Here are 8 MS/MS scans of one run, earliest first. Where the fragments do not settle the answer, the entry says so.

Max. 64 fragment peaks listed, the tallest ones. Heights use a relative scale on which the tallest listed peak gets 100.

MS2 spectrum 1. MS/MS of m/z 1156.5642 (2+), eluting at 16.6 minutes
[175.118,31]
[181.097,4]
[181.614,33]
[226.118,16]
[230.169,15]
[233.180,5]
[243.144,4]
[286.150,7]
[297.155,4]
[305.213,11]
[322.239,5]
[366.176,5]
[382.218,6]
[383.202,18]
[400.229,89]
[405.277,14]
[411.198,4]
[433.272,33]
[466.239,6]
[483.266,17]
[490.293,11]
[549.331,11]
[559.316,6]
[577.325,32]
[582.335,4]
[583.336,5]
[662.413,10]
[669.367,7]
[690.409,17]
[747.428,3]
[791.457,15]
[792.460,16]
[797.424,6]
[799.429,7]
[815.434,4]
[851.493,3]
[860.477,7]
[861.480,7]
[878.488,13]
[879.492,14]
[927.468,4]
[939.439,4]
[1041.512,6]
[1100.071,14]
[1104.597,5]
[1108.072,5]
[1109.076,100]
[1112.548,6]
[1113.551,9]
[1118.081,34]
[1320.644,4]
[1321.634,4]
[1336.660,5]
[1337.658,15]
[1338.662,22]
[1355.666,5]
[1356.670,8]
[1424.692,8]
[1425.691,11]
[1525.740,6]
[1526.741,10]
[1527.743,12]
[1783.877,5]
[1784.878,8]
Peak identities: y1 +R = 175.118 | y3 +PQ = 400.229 | b1 +(+304.21)-Q = 433.272 | b2 +G = 490.293 | b3 +S = 577.325 | b4 +I = 690.409 | b5 +T = 791.457 | b6 +S = 878.488 | y2-NH3 = 286.150 | y3-H2O = 382.218 | y3-NH3 = 383.202 | y4-H3PO4 = 483.266 | y5-H3PO4 = 582.335 | y6-H3PO4 = 669.367 | y7-H3PO4 = 797.424 | y12-H3PO4 = 1336.660 | b3-H2O = 559.316 | b6-H2O = 860.477 | a1 = 405.277 | a3 = 549.331 | a4 = 662.413 | internal PQ = 226.118 | internal PQA = 297.155 | internal PQAN = 411.198 | tag ion = 305.213 | b5 iso1 = 792.460 | b6-H2O iso1 = 861.480 | b6 iso1 = 879.492
Top candidate: (+304.21)-QGSITSPQANEQSVT(+79.97)PQR
Match confidence: secure, 98%

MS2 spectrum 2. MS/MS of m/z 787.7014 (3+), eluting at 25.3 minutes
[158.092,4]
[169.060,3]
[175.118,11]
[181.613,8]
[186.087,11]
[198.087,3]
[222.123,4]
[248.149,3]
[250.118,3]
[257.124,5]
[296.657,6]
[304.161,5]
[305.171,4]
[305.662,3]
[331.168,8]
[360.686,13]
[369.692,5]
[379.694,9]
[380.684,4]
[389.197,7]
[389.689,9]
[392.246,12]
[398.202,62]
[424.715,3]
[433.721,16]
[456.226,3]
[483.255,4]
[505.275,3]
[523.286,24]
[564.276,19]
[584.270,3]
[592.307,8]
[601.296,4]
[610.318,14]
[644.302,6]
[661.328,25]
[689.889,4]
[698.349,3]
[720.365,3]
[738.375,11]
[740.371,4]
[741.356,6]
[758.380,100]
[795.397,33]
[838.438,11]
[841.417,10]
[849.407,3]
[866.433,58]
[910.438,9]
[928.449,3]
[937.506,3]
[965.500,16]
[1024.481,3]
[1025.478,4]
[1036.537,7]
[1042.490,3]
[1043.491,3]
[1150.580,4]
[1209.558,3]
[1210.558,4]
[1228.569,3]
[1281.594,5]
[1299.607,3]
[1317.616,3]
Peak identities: no ion series assigned
Top candidate: unidentified

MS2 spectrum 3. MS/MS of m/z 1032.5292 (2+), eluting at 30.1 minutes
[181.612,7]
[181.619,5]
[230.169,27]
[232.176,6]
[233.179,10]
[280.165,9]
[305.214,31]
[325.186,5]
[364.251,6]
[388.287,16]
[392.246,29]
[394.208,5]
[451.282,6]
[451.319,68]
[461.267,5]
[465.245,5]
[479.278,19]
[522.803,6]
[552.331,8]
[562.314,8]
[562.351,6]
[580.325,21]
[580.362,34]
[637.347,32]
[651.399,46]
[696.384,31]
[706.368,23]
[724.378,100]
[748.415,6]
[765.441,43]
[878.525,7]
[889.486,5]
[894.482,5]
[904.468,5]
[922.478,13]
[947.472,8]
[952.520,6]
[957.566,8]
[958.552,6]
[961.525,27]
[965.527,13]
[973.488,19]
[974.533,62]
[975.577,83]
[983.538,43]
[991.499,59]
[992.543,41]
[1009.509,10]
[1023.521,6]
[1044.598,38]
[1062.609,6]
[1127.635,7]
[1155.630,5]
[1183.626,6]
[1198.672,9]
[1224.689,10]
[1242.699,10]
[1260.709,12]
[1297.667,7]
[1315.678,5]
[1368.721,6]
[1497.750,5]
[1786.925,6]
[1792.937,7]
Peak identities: y1 +K(+304.21) = 451.319 | y2 +E = 580.362 | y3 +A = 651.399 | y4 +N = 765.441 | y5 +L = 878.525 | y6 +P = 975.577 | b1 +(+304.21)-S = 392.246 | b2 +S = 479.278 | b3 +T = 580.325 | b4 +G = 637.347 | b5 +S = 724.378 | b7 +PT = 922.478 | y2-H2O = 562.351 | y4-NH3 = 748.415 | y6-H2O = 957.566 | y6-NH3 = 958.552 | y7-H3PO4 = 1044.598 | y7-H3PO4^2 = 522.803 | y9-H3PO4 = 1242.699 | b2-H2O = 461.267 | b3-H2O = 562.314 | b5-H2O = 706.368 | b7-H2O = 904.468 | b8-H3PO4 = 991.499 | b11-H3PO4 = 1315.678 | a1 = 364.251 | a2 = 451.282 | a3 = 552.331 | a5 = 696.384 | a7 = 894.482 | precursor-H3PO4^2 = 983.538 | precursor-H2O^2 = 1023.521 | internal PLN = 325.186 | tag ion = 305.214
Top candidate: (+304.21)-SSTGSPTS(+79.97)PLNAEK(+304.21)
Match confidence: secure, 98%

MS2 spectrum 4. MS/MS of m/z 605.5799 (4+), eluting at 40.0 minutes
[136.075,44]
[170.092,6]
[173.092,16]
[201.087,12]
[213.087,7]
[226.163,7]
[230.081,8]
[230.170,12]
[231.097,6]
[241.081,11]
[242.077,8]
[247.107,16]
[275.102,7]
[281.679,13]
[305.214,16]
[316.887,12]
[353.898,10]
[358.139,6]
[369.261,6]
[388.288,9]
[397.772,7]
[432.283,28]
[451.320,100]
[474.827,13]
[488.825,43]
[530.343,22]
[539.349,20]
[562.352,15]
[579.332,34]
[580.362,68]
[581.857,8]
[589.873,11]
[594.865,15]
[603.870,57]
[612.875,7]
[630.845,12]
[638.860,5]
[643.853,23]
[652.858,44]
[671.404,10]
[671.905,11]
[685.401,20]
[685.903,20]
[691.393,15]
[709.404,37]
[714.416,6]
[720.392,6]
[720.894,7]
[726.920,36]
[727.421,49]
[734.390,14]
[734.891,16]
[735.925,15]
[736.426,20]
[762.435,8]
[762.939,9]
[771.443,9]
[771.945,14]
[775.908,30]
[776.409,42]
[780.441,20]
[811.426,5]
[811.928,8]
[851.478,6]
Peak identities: y1 +K(+304.21) = 451.320 | y1^2 = 226.163 | y2 +E = 580.362 | y3 +E = 709.404 | y4 +A = 780.441 | y5 +A = 851.478 | b1^2 +(+304.21)-K(+304.21) = 369.261 | b2^2 +G = 397.772 | b6^2 = 652.858 | b7^2 +Y = 734.390 | y2-H2O = 562.352 | y2-H2O^2 = 281.679 | y3-H2O = 691.393 | y4-H2O = 762.435 | b3-H3PO4^2 = 432.283 | b4-H3PO4^2 = 488.825 | b5-H3PO4^2 = 539.349 | b5-H2O^2 = 579.332 | b6-H3PO4^2 = 603.870 | b6-H2O^2 = 643.853 | b7-H3PO4^2 = 685.401 | b8-H3PO4^2 = 735.925 | b8-H2O^2 = 775.908 | b9-H3PO4^2 = 771.443 | b9-H2O^2 = 811.426 | internal TA = 173.092 | internal AE = 201.087 | internal TE-H2O = 213.087 | internal TE = 231.097 | imm(Y) = 136.075 | tag ion = 305.214 | b7-H3PO4^2 iso1 = 685.903 | b7^2 iso1 = 734.891 | b8-H3PO4^2 iso1 = 736.426 | b9-H3PO4^2 iso1 = 771.945 | b8-H2O^2 iso1 = 776.409 | b9-H2O^2 iso1 = 811.928
Top candidate: (+304.21)-K(+304.21)GS(+79.97)ITEYTAAEEK(+304.21)
Match confidence: secure, 99%

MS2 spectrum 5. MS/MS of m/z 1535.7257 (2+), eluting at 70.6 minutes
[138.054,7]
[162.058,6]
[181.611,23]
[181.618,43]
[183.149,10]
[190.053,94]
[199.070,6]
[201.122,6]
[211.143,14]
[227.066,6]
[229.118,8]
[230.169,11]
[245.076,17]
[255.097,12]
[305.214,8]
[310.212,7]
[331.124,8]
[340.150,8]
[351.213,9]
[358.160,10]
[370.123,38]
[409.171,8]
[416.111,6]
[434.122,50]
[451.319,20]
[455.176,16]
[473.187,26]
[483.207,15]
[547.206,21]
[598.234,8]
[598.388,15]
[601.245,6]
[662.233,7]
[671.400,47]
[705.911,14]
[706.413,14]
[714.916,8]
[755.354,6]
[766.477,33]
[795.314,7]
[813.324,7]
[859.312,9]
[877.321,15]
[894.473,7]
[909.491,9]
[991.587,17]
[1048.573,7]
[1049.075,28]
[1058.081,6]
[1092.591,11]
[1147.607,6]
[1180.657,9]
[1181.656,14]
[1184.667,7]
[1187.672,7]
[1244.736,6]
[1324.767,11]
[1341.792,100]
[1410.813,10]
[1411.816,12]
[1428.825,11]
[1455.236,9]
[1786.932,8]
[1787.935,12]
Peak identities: y1 +K(+304.21) = 451.319 | y2 +F = 598.388 | y4 +PA = 766.477 | y6 +PQ = 991.587 | y8 +PR = 1244.736 | y9 +P = 1341.792 | b1 +(+42.01)-M(+15.99) = 190.053 | b3 +ED = 434.122 | b4 +L = 547.206 | b5 +D = 662.233 | b7 +QS = 877.321 | y9-NH3 = 1324.767 | y10-H3PO4 = 1410.813 | y14-H3PO4 = 1786.932 | y17-H3PO4^2 = 1048.573 | b2-CH4SO = 255.097 | b3-CH4SO = 370.123 | b3-H2O = 416.111 | b4-CH4SO = 483.207 | b5-CH4SO = 598.234 | b7-CH4SO = 813.324 | b7-H2O = 859.312 | a1 = 162.058 | internal PL-CO = 183.149 | internal DL-CO = 201.122 | internal PL = 211.143 | internal ED-H2O = 227.066 | internal DL = 229.118 | internal ED = 245.076 | internal PLV = 310.212 | internal DQS = 331.124 | internal EDL-H2O = 340.150 | internal PPR = 351.213 | internal EDL = 358.160 | internal EDLD = 473.187 | tag ion = 305.214 | y10-H3PO4 iso1 = 1411.816 | y14-H3PO4 iso1 = 1787.935
Top candidate: (+42.01)-M(+15.99)EDLDQSPLVSSSDS(+79.97)PPRPQPAFK(+304.21)
Match confidence: favoured, 70%
Other possibilities: (+42.01)-M(+15.99)EDLDQSPLVSSS(+79.97)DSPPRPQPAFK(+304.21) (outside chance, 15%); (+42.01)-M(+15.99)EDLDQSPLVSS(+79.97)SDSPPRPQPAFK(+304.21) (outside chance, 10%); (+42.01)-M(+15.99)EDLDQSPLVS(+79.97)SSDSPPRPQPAFK(+304.21) (outside chance, 5%)
Localization is not certain.

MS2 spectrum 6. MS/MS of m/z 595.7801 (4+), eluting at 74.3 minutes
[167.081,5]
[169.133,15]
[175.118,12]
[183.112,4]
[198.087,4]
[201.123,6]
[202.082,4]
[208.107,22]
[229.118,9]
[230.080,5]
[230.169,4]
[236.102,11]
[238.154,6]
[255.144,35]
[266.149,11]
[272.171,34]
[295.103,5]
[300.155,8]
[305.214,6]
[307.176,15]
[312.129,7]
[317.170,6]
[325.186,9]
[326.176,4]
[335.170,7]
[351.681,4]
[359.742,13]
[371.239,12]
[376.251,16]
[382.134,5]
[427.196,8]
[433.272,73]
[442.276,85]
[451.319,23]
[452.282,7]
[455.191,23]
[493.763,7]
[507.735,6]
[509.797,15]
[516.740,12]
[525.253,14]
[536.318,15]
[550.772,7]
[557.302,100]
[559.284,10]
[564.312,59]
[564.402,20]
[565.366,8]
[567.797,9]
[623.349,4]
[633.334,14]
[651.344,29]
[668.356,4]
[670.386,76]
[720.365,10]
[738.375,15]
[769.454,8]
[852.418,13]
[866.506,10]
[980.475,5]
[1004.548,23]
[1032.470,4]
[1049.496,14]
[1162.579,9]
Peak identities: y1 +R = 175.118 | y2 +P = 272.171 | y3 +V = 371.239 | y4 +A = 442.276 | y5 +D = 557.302 | y6 +L = 670.386 | y7 +V = 769.454 | y8 +P = 866.506 | b1 +(+304.21)-A = 376.251 | b2 +G = 433.272 | b3 +M = 564.312 | b4 +S = 651.344 | b5 +S = 738.375 | b6 +N = 852.418 | b7 +Q = 980.475 | y2-NH3 = 255.144 | b4-H2O = 633.334 | b5-H2O = 720.365 | b8-H3PO4 = 1049.496 | b9-H3PO4 = 1162.579 | a3 = 536.318 | a4 = 623.349 | internal IS-H2O = 183.112 | internal IS = 201.123 | internal SN = 202.082 | internal LD = 229.118 | internal LDA = 300.155 | tag ion = 305.214
Top candidate: (+304.21)-AGMSSNQS(+79.97)ISS(+79.97)PVLDAVPR
Match confidence: favoured, 75%
Other possibilities: (+304.21)-AGMSSNQS(+79.97)IS(+79.97)SPVLDAVPR (outside chance, 15%); (+304.21)-AGMSSNQSIS(+79.97)S(+79.97)PVLDAVPR (outside chance, 10%)
Localization is not certain.

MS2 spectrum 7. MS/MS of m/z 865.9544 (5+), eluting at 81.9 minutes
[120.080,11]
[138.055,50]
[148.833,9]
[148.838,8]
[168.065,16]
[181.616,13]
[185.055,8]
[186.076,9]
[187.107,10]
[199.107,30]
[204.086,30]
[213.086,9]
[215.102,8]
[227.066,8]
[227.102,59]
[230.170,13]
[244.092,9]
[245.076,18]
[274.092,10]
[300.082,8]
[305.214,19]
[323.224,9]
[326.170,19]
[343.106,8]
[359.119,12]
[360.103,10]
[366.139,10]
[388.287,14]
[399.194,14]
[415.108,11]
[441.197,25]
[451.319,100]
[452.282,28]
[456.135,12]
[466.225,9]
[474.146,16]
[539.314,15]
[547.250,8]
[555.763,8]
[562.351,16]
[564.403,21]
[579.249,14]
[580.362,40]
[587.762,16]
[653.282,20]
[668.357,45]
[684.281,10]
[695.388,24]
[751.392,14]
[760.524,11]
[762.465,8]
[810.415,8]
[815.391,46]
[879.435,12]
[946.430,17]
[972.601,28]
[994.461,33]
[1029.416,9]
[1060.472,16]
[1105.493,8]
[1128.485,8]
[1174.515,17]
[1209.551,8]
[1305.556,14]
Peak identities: y1 +K(+304.21) = 451.319 | y2 +E = 580.362 | y3 +D = 695.388 | y4 +D = 810.415 | b1 +(+304.21)-F = 452.282 | b2 +S = 539.314 | b3 +E = 668.357 | b4 +M(+15.99) = 815.391 | b5 +M = 946.430 | b6 +N = 1060.472 | b7 +N = 1174.515 | b8 +M = 1305.556 | y2-H2O = 562.351 | y5-H3PO4 = 879.435 | y6-H3PO4 = 994.461 | y8-H3PO4 = 1209.551 | b4-CH4SO = 751.392 | internal DGA = 244.092 | internal DLP = 326.170 | internal GGDE = 359.119 | internal DED = 360.103 | internal PEVD = 441.197 | imm(F) = 120.080 | tag ion = 305.214
Top candidate: (+304.21)-FSEM(+15.99)MNNMGGDEDVDLPEVDGADDDSQDS(+79.97)DDEK(+304.21)
Match confidence: probable, 90%

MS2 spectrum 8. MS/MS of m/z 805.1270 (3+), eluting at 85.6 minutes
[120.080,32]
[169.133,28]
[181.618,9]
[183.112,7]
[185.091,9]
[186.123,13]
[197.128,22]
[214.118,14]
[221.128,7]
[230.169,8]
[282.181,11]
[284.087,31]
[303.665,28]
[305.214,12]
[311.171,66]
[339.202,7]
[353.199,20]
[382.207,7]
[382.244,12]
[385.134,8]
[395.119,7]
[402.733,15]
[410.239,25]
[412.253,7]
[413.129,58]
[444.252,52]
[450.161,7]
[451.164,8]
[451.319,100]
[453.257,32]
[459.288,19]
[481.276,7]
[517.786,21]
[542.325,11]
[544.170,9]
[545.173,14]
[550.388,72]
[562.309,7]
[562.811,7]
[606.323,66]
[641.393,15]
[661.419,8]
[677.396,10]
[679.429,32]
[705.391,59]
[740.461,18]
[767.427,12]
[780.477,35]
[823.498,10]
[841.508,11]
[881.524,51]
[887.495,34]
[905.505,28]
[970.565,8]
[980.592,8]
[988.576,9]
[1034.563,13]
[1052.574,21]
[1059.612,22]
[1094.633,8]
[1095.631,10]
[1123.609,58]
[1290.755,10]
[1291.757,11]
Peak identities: no ion series assigned
Top candidate: no confident match

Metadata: The analysed material came from Homo sapiens. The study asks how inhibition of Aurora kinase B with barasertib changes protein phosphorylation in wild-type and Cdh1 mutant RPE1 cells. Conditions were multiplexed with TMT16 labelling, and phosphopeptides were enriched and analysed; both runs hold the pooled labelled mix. Sample details: strain: RPE1; material: cells; tmt mix: wild type and Cdh1 mutant, barasertib and untreated. Cleaved with trypsin. Setup: Orbitrap Eclipse, HCD.